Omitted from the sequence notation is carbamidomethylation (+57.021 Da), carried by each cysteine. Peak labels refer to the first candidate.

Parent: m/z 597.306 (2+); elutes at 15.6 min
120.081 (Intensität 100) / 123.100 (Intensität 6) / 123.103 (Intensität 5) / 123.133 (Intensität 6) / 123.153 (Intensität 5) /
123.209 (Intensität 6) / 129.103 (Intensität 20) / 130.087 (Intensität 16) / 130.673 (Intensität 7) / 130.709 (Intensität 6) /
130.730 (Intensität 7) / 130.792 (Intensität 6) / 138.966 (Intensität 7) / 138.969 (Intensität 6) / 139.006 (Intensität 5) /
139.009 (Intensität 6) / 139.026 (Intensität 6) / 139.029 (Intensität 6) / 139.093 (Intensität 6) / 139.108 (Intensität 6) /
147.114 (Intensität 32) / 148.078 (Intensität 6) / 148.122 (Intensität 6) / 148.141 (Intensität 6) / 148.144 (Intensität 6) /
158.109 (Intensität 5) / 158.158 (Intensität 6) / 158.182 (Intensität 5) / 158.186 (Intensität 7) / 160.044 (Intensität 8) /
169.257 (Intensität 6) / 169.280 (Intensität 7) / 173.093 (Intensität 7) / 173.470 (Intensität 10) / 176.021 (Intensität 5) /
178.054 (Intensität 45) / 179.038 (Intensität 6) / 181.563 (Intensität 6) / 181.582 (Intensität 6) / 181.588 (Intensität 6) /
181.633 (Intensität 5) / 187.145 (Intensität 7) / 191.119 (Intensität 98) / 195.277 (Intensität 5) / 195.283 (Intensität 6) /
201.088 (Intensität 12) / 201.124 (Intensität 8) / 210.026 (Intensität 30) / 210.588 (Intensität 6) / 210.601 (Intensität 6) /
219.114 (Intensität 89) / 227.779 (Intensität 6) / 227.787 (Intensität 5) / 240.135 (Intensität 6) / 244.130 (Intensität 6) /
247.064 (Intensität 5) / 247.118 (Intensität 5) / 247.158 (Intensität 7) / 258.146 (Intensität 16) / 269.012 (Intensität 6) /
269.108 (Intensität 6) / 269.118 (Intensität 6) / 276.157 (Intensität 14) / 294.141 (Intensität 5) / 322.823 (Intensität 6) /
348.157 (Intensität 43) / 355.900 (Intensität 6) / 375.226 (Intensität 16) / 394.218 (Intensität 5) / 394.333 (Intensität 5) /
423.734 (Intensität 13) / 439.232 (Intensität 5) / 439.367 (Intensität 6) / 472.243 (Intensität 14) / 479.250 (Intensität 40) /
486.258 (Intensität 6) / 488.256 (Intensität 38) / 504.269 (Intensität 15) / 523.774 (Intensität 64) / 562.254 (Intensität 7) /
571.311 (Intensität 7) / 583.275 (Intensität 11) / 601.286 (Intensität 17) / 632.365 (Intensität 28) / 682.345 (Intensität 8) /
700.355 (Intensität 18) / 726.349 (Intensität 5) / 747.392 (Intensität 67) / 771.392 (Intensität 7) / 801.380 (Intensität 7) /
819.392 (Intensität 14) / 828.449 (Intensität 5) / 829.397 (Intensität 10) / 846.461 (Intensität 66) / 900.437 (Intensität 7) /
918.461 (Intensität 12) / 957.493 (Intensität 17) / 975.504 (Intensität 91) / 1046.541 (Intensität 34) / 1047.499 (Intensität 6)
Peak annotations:
| m/z | ion |
|---|---|
| 147.11 | y1 +K |
| 276.16 | y2 +E |
| 375.23 | y3 +V |
| 504.27 | y4 +E |
| 632.37 | y5 +K |
| 747.39 | y6 +D |
| 846.46 | y7 +V |
| 423.73 | y7 2+ |
| 975.50 | y8 +E |
| 488.26 | y8 2+ |
| 1046.54 | y9 +A |
| 523.77 | y9 2+ |
| 219.11 | b2 +FA |
| 348.16 | b3 +E |
| 562.25 | b5 +VD |
| 819.39 | b7 +KE |
| 918.46 | b8 +V |
| 1047.50 | b9 +E |
| 129.10 | y1-H2O |
| 130.09 | y1-NH3 |
| 258.15 | y2-H2O |
| 486.26 | y4-H2O |
| 828.45 | y7-H2O |
| 957.49 | y8-H2O |
| 479.25 | y8-H2O 2+ |
| 801.38 | b7-H2O |
| 191.12 | a2 |
| 173.09 | int. AE-CO |
| 201.09 | int. AE |
| 244.13 | int. DK |
| 472.24 | int. EVDK |
| 120.08 | immonium F |
Proposed peptide: FAEVDKEVEK (0.99)
Modifications: none
Monoisotopic mass: 1192.5976 Da
Protein match: LL-diaminopimelate aminotransferase (dapC, Q1Q3U7)
Protein's organism: Kuenenia stuttgartiensis
Precursor neutral mass: 1192.597 Da
Cleavage: one end was not made by the enzyme
Order not shown by the fragments: none

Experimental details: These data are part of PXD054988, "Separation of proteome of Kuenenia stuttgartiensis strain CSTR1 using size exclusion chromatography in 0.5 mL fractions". The biological source of the sample is Candidatus Kuenenia stuttgartensis. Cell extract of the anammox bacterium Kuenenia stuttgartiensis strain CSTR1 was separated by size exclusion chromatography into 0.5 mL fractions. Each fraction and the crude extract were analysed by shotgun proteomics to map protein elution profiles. Sample details: run type: fraction series; strain: CSTR1; material: cell extract; extract: size exclusion fraction F18 (0.5 mL); fraction: F18. Peptides were generated by digestion with trypsin. MS/MS on Orbitrap Fusion, fragmentation by HCD.